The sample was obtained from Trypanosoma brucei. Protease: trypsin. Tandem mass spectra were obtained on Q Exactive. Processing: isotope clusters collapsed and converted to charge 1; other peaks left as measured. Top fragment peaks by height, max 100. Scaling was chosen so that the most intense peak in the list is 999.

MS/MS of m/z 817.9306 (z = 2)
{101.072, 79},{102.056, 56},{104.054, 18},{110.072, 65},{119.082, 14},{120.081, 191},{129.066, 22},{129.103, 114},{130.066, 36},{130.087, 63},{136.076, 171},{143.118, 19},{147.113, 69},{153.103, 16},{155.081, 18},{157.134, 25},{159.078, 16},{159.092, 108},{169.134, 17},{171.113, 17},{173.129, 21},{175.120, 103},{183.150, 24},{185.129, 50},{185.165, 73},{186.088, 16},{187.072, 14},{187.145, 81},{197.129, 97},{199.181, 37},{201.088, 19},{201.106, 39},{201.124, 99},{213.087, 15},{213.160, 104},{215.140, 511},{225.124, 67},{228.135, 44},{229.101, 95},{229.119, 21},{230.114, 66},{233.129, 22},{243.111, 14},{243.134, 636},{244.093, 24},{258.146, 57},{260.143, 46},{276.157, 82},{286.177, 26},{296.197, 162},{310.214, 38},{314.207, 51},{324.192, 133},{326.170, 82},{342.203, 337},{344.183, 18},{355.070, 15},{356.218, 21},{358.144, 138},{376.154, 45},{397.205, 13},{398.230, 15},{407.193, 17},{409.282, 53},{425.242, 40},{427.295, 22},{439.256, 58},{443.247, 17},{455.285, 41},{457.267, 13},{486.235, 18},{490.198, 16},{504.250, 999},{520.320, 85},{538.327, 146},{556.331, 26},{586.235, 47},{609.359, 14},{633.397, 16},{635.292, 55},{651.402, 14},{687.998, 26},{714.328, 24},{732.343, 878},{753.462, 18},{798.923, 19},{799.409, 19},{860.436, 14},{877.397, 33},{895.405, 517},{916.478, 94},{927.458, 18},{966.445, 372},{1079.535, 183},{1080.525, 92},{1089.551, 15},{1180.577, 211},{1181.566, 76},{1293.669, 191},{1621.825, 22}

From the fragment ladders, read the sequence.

With a charge of 2+, the precursor at m/z 817.9306 amounts to 1633.847 Da as a neutral molecule.

Beginning at water plus a proton (19.018), read the y ions from the C-terminus:
y1 147.113: +128.095 = K
y2 276.157: +129.044 = E
y3 407.193: +131.036 = M
y4 504.250: +97.057 = P
y5 635.292: +131.042 = M
y6 732.343: +97.051 = P
y7 895.405: +163.062 = Y
y8 966.445: +71.040 = A
y9 1079.535: +113.090 = L/I
y10 1180.577: +101.042 = T
y11 1293.669: +113.092 = L/I
Last y ion to MH+: 341.18 = an unresolved gap

b series, read from the N-terminus, starting from a proton (1.007):
b2 243.134: +242.127 = maybe E + L/I, or K + N; order not shown
b3 342.203: +99.069 = V
b4 455.285: +113.082 = L/I
b5 556.331: +101.046 = T

Together the steps give [242.127]VLTLAYPMPMEK, with each open stretch written as its mass. L stands for leucine or isoleucine, which have the same mass.

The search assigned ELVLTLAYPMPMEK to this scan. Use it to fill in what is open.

242.127: EL, 242.127 by calculation
The peptide's calculated mass is 1633.846 Da.

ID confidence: very strong, 99%
Ions assigned:
102.056 → a1
104.054 → imm M
129.103 → y1-18
130.087 → y1-17
136.076 → imm Y
147.113 → y1
157.134 → internal-LA-28
185.129 → internal-LA
185.165 → internal-LV-28
201.106 → internal-PM-28
213.160 → internal-LV
215.140 → a2
225.124 → b2-18
229.101 → internal-PM
243.134 → b2
258.146 → y2-18
276.157 → y2
286.177 → internal-TLA
314.207 → a3
324.192 → b3-18
342.203 → b3
358.144 → internal-PME
407.193 → y3
427.295 → a4
455.285 → b4
486.235 → y4-18
504.250 → y4
538.327 → b5-18
556.331 → b5
586.235 → internal-PMPME
635.292 → y5
651.402 → b6-18
714.328 → y6-18
732.343 → y6
877.397 → y7-18
895.405 → y7
966.445 → y8
1079.535 → y9
1180.577 → y10
1293.669 → y11